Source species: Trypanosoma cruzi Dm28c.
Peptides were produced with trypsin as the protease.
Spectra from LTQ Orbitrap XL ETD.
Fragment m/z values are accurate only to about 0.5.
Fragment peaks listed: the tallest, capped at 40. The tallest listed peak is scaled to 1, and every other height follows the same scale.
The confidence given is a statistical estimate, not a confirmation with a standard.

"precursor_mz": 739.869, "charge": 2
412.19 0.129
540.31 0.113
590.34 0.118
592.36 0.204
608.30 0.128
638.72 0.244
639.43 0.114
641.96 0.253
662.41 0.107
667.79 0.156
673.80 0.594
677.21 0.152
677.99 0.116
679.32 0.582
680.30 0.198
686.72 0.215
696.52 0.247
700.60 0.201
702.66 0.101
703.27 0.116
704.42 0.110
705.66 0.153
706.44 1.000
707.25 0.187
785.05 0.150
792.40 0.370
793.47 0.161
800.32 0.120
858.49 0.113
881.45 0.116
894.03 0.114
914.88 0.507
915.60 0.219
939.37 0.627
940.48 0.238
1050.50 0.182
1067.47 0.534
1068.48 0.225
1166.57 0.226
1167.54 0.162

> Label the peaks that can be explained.
592.36 [y5] | 679.32 [y6 +S] | 792.40 [y7 +L] | 939.37 [y8 +F] | 1067.47 [y9 +Q] | 1166.57 [y10 +V] | 696.52 [y12²⁺ +PQ] | 412.19 [b4] | 540.31 [b5 +Q] | 800.32 [b7 +FL] | 1050.50 [y9-NH3] | 680.30 [y6+i] | 793.47 [y7+i] | 940.48 [y8+i] | 1068.48 [y9+i] | 1167.54 [y10+i]

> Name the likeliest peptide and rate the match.
SPQVQFLSNMEAK, probability 0.99

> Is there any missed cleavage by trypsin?
There are none.